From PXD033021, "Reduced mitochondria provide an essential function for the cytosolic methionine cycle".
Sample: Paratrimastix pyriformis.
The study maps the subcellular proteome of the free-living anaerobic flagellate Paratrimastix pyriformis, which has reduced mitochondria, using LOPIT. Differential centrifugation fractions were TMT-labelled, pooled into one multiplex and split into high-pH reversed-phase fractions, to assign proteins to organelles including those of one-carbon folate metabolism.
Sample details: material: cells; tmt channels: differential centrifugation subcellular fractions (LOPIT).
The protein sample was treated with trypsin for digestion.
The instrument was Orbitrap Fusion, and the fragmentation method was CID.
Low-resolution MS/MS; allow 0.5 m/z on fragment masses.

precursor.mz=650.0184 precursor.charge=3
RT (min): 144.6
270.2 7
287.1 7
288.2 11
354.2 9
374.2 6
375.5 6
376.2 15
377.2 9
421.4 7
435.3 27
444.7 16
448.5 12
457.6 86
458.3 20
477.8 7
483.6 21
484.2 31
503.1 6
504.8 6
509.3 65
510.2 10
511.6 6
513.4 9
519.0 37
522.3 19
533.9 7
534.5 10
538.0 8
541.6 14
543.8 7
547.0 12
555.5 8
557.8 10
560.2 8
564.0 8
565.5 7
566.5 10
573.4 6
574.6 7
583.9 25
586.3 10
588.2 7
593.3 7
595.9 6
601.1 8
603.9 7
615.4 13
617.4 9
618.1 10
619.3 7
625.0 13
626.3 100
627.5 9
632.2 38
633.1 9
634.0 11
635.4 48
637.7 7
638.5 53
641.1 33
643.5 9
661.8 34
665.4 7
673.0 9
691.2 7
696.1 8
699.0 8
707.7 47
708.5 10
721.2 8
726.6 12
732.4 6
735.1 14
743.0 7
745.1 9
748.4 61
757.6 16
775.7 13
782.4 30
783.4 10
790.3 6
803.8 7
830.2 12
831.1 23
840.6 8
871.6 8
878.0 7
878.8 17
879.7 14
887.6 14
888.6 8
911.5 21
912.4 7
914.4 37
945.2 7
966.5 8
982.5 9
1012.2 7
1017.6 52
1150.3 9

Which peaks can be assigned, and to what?
- 270.2: y2-H2O
- 287.1: b1
- 288.2: y2
- 435.3: y3
- 484.2: b8 2+
- 513.4: b3
- 583.9: b10 2+
- 617.4: y5-H2O
- 626.3: b4
- 627.5: b4 iso1
- 635.4: y5
- 661.8: y12 2+
- 699.0: b12-H2O 2+
- 707.7: b12 2+
- 748.4: b13-H2O 2+
- 757.6: b13 2+
- 782.4: y6
- 783.4: y6 iso1
- 831.1: b14 2+
- 887.6: b15 2+
- 911.5: y7
- 912.4: y7 iso1
- 966.5: b8
- 982.5: y8

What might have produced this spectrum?
[+229.1629]-GEPIPDGAAEFTVFLR, 0.99

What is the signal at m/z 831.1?
For m/z 831.1, the assignment is b14 2+: the first 14 residues (GEPIPDGAAEFTVF), charge 2+.

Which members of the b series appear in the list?
b1, b3, b4, b8, b10, b12, b13, b14 and b15.

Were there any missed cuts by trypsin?
There are none.

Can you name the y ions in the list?
y2, y3, y5, y6, y7, y8 and y12.